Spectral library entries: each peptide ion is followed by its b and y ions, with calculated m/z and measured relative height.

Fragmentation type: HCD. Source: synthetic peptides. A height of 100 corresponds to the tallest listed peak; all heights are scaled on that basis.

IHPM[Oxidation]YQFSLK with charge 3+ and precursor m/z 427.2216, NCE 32
147.113 100 y(1)
248.123 7 b(4)++
251.150 79 b(2)
260.197 45 y(2)
329.655 4 b(5)++
347.229 60 y(3)
494.297 82 y(4)
495.238 67 b(4)
515.257 5 y(8)++
622.356 10 y(5)
658.302 16 b(5)
785.419 10 y(6)

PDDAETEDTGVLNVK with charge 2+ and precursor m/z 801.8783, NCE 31
147.113 48 y(1)
213.087 44 b(2)
246.181 21 y(2)
328.114 100 b(3)
360.224 37 y(3)
399.151 51 b(4)
473.308 29 y(4)
528.194 48 b(5)
629.241 11 b(6)
629.398 16 y(6)
730.446 26 y(7)
845.473 32 y(8)
974.515 37 y(9)
1031.380 9 b(10)
1075.563 70 y(10)
1204.606 28 y(11)
1275.643 12 y(12)
1390.670 27 y(13)
1505.697 14 y(14)

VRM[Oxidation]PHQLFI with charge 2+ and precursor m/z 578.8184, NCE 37
132.102 2 y(1)
256.177 4 b(2)
279.170 12 y(2)
319.166 21 b(5)++
329.190 1 y(5)++
383.195 100 b(6)++
403.212 4 b(3)
439.737 16 b(7)++
500.265 1 b(4)
513.271 1 b(8)++
520.313 1 y(4)
637.324 46 b(5)
657.372 1 y(5)
765.382 8 b(6)
878.466 2 b(7)
1025.535 1 b(8)

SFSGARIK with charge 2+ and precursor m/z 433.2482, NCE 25
147.113 6 y(1)
235.108 24 b(2)
244.171 1 y(4)++
260.197 1 y(2)
316.198 14 y(6)++
322.140 3 b(3)
389.732 11 y(7)++
487.335 2 y(4)
544.357 18 y(5)
606.299 1 b(6)
631.389 100 y(6)
719.383 2 b(7)
778.457 1 y(7)

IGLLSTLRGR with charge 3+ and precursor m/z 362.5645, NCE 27
171.113 4 b(2)
175.119 1 y(1)
232.140 1 y(2)
251.166 1 y(4)++
284.197 1 b(3)
301.690 1 y(5)++
345.206 5 y(6)++
388.242 1 y(3)
401.748 14 y(7)++
456.287 1 b(9)++
458.290 16 y(8)++
486.801 100 y(9)++
501.326 1 y(4)
602.373 1 y(5)
689.405 2 y(6)
802.489 1 y(7)